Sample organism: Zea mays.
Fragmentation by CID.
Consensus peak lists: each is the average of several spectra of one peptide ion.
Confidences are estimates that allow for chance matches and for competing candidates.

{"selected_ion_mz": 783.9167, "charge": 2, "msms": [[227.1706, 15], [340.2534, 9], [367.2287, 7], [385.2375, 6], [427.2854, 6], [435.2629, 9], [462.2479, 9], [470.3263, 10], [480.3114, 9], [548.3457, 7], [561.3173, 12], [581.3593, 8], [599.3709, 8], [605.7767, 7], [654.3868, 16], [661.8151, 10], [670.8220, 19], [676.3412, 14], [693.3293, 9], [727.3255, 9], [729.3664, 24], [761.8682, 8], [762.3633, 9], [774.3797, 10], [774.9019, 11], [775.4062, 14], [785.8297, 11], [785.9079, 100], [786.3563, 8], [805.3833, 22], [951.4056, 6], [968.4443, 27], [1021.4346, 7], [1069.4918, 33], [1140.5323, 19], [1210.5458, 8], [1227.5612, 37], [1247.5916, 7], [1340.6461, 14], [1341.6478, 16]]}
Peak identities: b(2) 227.1706, b(3) 340.2534, int LLSA 385.2375, b(4) 427.2854, y(4) 462.2479, b(5)-H2O 480.3114, y(5) 561.3173, b(6)-H2O 581.3593, b(6) 599.3709, y(11)-NH3²⁺ 605.7767, y(12)-H2O²⁺ 661.8151, y(12)²⁺ 670.8220, y(6) 676.3412, parent-H2O²⁺ 774.9019, parent-NH3²⁺ 775.4062, y(7) 805.3833, y(8)-NH3 951.4056, y(8) 968.4443, y(9) 1069.4918, y(10) 1140.5323, y(11)-NH3 1210.5458, y(11) 1227.5612, y(12) 1340.6461, y(12) M+1 1341.6478
Proposed sequence: ILLSATYEDVSVEK
Assignment confidence: 99%
Competing matches: none found
Calculated monoisotopic mass: 1565.8189 Da
Matched intensity: 57%
Backbone bonds with an ion: 9 of 13
Residues whose order the peaks leave open: S11-K14